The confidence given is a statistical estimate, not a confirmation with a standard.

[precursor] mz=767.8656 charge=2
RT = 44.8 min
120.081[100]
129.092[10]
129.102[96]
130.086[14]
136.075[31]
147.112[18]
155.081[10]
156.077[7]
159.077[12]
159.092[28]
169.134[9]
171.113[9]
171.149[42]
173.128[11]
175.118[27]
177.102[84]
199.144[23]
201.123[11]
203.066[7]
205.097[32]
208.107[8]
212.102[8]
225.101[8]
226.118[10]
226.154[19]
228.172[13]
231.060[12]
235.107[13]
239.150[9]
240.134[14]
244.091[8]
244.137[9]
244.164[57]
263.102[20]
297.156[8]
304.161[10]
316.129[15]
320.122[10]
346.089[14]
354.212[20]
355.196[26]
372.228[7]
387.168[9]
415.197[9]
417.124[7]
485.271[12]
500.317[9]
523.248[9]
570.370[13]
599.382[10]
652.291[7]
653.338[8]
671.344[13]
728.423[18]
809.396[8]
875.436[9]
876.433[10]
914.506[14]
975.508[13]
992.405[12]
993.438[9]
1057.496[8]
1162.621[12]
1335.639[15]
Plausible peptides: {"GFDDDAWEVKQPK": "99%"}
Formula: C69H99N17O23; Precursor error: +4.3 ppm; Explained intensity: 54%; Backbone bonds with an ion: 9 of 12; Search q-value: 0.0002; Stretches of unproven order: G1-F2, D4-A6
Ion assignments:
120.081[100] Imm-F
129.092[10] unknown
129.102[96] y1-H2O
130.086[14] y1-NH3
136.075[31] unknown
147.112[18] y1
155.081[10] unknown
156.077[7] unknown
159.077[12] unknown
159.092[28] Imm-W
169.134[9] unknown
171.113[9] unknown
171.149[42] unknown
173.128[11] unknown
175.118[27] unknown
177.102[84] a2
199.144[23] unknown
201.123[11] unknown
203.066[7] unknown
205.097[32] b2
208.107[8] unknown
212.102[8] unknown
225.101[8] unknown
226.118[10] unknown
226.154[19] y2-H2O
228.172[13] unknown
231.060[12] unknown
235.107[13] unknown
239.150[9] unknown
240.134[14] unknown
244.091[8] unknown
244.137[9] unknown
244.164[57] y2
263.102[20] unknown
297.156[8] unknown
304.161[10] unknown
316.129[15] unknown
320.122[10] b3
346.089[14] int(DDD)
354.212[20] y3-H2O
355.196[26] y3-NH3
372.228[7] y3
387.168[9] int(AWE)
415.197[9] int(WEV)
417.124[7] int(DDDA)
485.271[12] int(EVKQ)
500.317[9] y4
523.248[9] unknown
570.370[13] unknown
599.382[10] y5
652.291[7] unknown
653.338[8] unknown
671.344[13] unknown
728.423[18] y6
809.396[8] unknown
875.436[9] unknown
876.433[10] unknown
914.506[14] y7
975.508[13] unknown
992.405[12] unknown
993.438[9] unknown
1057.496[8] unknown
1162.621[12] unknown
1335.639[15] unknown

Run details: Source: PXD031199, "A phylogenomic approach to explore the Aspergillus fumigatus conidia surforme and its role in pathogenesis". Sample conditions: material: conidial surface peptides (trypsin shaving); medium: potato dextrose agar. Proteins were proteolysed with trypsin. Data were collected on Q Exactive HF.